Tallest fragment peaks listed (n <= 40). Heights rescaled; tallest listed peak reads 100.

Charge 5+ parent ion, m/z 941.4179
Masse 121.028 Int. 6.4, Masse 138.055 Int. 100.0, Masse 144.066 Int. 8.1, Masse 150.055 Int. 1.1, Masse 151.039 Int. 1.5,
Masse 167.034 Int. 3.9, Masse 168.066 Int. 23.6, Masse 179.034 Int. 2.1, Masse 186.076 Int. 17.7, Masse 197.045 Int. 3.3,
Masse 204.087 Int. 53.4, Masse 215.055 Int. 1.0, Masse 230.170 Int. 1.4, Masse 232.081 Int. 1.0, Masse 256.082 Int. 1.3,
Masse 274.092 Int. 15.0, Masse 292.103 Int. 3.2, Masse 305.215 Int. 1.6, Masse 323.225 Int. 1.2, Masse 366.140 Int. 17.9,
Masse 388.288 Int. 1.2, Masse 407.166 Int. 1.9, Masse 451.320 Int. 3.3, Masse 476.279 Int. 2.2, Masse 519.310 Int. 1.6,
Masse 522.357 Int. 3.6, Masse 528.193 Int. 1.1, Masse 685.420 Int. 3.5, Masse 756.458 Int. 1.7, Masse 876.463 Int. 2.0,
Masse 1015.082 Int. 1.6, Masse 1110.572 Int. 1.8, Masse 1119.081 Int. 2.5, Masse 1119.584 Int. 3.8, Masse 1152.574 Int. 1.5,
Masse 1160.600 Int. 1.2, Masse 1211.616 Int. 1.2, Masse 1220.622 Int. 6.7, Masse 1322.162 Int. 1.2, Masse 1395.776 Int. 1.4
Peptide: (tmtpro)-VDLEDFENNTAYAK(tmtpro) plus an N-glycan near 2466 Da; its composition is open (confidence 0.90)
Neutral mass: 4702.053 Da
What each peak is: 138.055 oxonium HexNAc fragment | 204.087 oxonium HexNAc | 168.066 oxonium HexNAc-2H2O | 366.140 oxonium HexHexNAc | 186.076 oxonium HexNAc-H2O | 274.092 oxonium NeuAc-H2O | 144.066 oxonium HexNAc fragment | 1220.622 Y1 2+ | 1119.584 Y0 2+ isotope | 522.357 y2 | 685.420 y3 | 451.320 y1 | 292.103 oxonium NeuAc | 1119.081 Y0 2+ | 876.463 b5 | 756.458 y4 | 519.310 b2 | 305.215 tag ion | 1152.574 b7 | 1322.162 Y2 2+ | 528.193 oxonium Hex2HexNAc

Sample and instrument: This sample is of Homo sapiens origin. The sample: material: aortic valve leaflet; extract: guanidine HCl extract, glycopeptide enriched (HILIC-Z); multiplexed groups: control valve, noncalcified and calcified regions of diseased valve, pooled reference. Digestion protease: trypsin. Mass spectrometer: Orbitrap Ascend. Fragmentation method: HCD.